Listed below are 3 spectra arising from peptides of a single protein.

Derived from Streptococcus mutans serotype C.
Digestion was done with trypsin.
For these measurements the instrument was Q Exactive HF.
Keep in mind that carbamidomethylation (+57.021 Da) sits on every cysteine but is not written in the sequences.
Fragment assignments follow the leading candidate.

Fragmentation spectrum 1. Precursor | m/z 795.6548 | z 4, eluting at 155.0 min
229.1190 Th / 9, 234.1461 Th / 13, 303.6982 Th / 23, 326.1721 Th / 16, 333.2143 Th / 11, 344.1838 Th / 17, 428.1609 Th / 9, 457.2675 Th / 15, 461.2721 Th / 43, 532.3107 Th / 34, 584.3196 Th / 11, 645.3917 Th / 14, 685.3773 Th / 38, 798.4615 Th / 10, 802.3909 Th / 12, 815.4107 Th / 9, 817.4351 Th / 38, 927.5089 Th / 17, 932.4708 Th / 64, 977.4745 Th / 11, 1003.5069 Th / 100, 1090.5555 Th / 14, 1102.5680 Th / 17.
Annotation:
ion	m/z
int LD	229.1190
y2	234.1461
b3-H2O	326.1721
y3	333.2143
b3	344.1838
b4	457.2675
y5	461.2721
y6	532.3107
y7	645.3917
b6	685.3773
b7	798.4615
y9	817.4351
b8	927.5089
y10	932.4708
y11	1003.5069
b9	1090.5555
y12	1102.5680
Peptide matches:
1. ITELLDIEYPIFQGGMAWVADGDLAGAVSK (99%)

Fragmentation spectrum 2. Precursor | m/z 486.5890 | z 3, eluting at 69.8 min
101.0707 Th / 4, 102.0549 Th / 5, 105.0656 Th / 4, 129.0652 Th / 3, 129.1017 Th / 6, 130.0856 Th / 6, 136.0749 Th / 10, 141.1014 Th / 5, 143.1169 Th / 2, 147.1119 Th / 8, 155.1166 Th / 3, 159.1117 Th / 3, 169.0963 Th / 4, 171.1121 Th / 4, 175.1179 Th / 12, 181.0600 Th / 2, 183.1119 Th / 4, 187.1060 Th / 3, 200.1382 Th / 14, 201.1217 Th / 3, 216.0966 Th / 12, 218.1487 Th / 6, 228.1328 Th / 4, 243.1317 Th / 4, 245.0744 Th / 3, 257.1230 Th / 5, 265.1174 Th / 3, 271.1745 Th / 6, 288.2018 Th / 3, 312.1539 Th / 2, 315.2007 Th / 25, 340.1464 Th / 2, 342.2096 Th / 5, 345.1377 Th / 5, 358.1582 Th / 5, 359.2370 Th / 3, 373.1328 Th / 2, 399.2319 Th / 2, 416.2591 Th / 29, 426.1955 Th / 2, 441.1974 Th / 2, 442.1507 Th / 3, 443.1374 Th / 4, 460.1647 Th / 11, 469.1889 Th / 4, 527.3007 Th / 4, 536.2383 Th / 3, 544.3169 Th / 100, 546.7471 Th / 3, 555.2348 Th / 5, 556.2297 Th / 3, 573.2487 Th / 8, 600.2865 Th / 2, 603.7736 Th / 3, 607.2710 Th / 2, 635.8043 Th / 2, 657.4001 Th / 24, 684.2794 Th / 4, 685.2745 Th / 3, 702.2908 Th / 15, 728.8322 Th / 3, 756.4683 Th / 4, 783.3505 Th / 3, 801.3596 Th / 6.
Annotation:
ion	m/z
imm. Q	101.0707
imm. E	102.0549
int GA	129.0652
int LG-CO	143.1169
int LG	171.1121
y1	175.1179
b2	216.0966
int IE	243.1317
int ED	245.0744
int GAGA	257.1230
y2-NH3	271.1745
y2	288.2018
int EDI-H2O	340.1464
y3-NH3	342.2096
b3	345.1377
int EDI	358.1582
y3	359.2370
int QED	373.1328
y4-NH3	399.2319
y4	416.2591
b4-H2O	442.1507
b4-NH3	443.1374
b4	460.1647
y6	544.3169
b5-H2O	555.2348
b5	573.2487
y7	657.4001
b6-H2O	684.2794
b6	702.2908
y8	756.4683
b7-H2O	783.3505
b7	801.3596
Peptide matches:
1. SQEDIEVLGAGALR (99%)

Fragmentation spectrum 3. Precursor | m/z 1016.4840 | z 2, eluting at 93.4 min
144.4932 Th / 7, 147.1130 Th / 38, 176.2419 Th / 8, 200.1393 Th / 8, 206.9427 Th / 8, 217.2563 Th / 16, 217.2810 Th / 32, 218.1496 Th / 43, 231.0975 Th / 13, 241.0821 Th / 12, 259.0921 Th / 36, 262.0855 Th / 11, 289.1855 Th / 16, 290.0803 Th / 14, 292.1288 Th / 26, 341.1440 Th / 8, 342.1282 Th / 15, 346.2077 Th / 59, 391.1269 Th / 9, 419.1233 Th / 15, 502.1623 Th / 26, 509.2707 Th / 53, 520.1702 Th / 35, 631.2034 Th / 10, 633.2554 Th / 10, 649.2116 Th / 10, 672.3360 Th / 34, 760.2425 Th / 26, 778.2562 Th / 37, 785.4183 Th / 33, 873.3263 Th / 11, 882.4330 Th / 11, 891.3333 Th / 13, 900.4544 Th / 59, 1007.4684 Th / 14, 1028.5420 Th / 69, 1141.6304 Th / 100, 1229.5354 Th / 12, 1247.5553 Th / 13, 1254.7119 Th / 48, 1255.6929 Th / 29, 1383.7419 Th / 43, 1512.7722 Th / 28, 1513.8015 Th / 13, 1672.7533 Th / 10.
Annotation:
ion	m/z
y1	147.1130
y2-H2O	200.1393
y2	218.1496
a2	231.0975
b2-H2O	241.0821
b2	259.0921
int TC	262.0855
y3	289.1855
int CE	290.0803
int YGA	292.1288
b3-H2O	342.1282
y4	346.2077
int ETC	391.1269
int CEE	419.1233
b4-H2O	502.1623
y5	509.2707
b4	520.1702
b5-H2O	631.2034
b5	649.2116
y6	672.3360
b6-H2O	760.2425
b6	778.2562
y7	785.4183
b7-H2O	873.3263
y8-H2O	882.4330
b7	891.3333
y8	900.4544
parent-H2O²⁺	1007.4684
y9	1028.5420
y10	1141.6304
b10-H2O	1229.5354
b10	1247.5553
y11	1254.7119
y12	1383.7419
y13	1512.7722
Peptide matches:
1. EETCEEILKDLYYGAAK (99%)

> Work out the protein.
Probable nitronate monooxygenase (fabK, A0AAX1K2D7).

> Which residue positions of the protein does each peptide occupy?
ITELLDIEYPIFQGGMAWVADGDLAGAVSK (5-34), SQEDIEVLGAGALR (253-266), EETCEEILKDLYYGAAK (291-307).

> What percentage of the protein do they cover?
The coverage comes to 61 of 321 residues, or 19%.